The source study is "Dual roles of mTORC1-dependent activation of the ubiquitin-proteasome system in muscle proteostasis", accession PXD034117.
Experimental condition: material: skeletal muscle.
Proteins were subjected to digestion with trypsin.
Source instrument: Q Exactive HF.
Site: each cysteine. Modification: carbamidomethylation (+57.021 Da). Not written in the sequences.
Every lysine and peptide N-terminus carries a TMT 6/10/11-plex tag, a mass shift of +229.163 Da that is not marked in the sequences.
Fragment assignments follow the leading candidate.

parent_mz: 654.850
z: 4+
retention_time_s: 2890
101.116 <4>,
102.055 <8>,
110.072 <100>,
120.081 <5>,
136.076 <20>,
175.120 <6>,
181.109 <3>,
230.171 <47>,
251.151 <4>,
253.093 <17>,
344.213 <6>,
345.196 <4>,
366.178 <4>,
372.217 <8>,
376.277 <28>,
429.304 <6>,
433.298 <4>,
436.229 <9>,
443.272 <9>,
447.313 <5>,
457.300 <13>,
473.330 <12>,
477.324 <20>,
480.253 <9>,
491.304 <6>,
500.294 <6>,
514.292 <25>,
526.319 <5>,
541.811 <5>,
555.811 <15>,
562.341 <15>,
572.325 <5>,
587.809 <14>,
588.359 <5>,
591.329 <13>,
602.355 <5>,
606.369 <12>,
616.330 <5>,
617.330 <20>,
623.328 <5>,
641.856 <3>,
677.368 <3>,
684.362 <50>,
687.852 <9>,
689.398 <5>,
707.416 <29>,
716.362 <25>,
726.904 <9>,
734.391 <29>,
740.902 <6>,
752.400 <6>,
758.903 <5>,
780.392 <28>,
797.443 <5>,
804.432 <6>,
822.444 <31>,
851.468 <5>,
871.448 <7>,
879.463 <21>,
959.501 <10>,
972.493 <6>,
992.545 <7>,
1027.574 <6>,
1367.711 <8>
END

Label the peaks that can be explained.
102.055 [Imm-E], 110.072 [Imm-H], 230.171 [intact tag], 251.151 [internal IH], 253.093 [internal HD], 366.178 [internal IHD], 372.217 [b4++], 376.277 [y1], 477.324 [y2], 480.253 [y6++], 514.292 [b7++], 587.809 [b8++], 588.359 [y3-H2O], 606.369 [y3], 623.328 [b9++], 677.368 [y10-H2O++], 687.852 [b10++], 689.398 [y4-H2O], 707.416 [y4], 716.362 [b11++], 797.443 [b5-NH3], 804.432 [y5-H2O], 822.444 [y5], 959.501 [y6], 1027.574 [b7], 1367.711 [b11-CH4SO]

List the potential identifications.
- ERVEAVNM[Oxidation]AEGIIHDTETK 99%

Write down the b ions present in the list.
b4, b7, b8, b9, b10 and b11.

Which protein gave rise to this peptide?
Stress-70 protein, mitochondrial (Hspa9, P38647), residues 577 to 595.

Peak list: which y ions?
y1, y2, y3, y4, y5 and y6.

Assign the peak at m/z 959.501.
The annotation at m/z 959.501 is y6, which stands for the last 6 residues (HDTETK), charge 1+.